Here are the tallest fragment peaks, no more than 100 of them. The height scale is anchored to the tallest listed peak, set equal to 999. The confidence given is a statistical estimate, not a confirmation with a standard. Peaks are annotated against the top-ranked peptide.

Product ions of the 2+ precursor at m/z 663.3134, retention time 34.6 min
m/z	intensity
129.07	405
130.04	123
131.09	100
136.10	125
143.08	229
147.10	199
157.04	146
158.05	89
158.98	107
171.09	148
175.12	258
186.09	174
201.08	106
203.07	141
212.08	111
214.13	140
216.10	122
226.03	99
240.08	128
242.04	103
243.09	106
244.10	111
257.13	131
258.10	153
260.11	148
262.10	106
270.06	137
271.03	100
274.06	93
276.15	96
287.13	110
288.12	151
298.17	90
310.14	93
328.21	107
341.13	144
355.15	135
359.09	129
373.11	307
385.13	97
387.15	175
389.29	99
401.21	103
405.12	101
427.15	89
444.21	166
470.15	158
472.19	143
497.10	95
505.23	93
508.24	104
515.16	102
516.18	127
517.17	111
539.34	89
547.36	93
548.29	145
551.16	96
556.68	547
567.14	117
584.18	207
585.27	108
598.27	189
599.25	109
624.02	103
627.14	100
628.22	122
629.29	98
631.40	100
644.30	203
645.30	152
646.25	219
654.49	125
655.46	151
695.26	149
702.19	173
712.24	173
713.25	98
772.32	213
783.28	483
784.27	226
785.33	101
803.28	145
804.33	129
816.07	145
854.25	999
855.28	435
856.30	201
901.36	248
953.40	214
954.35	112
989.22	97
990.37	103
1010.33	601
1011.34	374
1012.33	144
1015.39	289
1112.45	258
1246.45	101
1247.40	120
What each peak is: 147.10 is y1+ +K; 310.14 is y2+ +Y; 470.15 is y3+ +C(+57.02); 584.18 is y4+ +N; 712.24 is y5+ +Q; 783.28 is y6+ +A; 854.25 is y7+ +A; 953.40 is y8+ +V; 1010.33 is y9+ +G; 203.07 is b2+ +SD; 373.11 is b4+ +IG; 472.19 is b5+ +V; 129.07 is y1-H2O+; 567.14 is y4-NH3+; 695.26 is y5-NH3+; 298.17 is b3-H2O+; 355.15 is b4-H2O+; 288.12 is a3+; 444.21 is a5+; 654.49 is prec-H2O++; 136.10 is imm(Y); 713.25 is y5+ M+1; 784.27 is y6+ M+1; 855.28 is y7+ M+1; 954.35 is y8+ M+1; 1011.34 is y9+ M+1
Suggested sequence: SDIGVAAQNC(+57.02)YK - 0.99
Modifications: carbamidomethylation on C10 | Elemental formula: C55H88N16O20S | Calculated monoisotopic mass: 1324.6082 Da | Precursor mass error: +3.1 ppm | Backbone bonds with an ion: 10 of 11 | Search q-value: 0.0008

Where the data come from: Species of origin: Exaiptasia diaphana. Sample conditions: material: host tissue fraction (symbionts removed). The protease used was trypsin. Mass spectrometer Orbitrap Fusion Lumos, fragmentation HCD. Fragment tolerance: 0.5 m/z.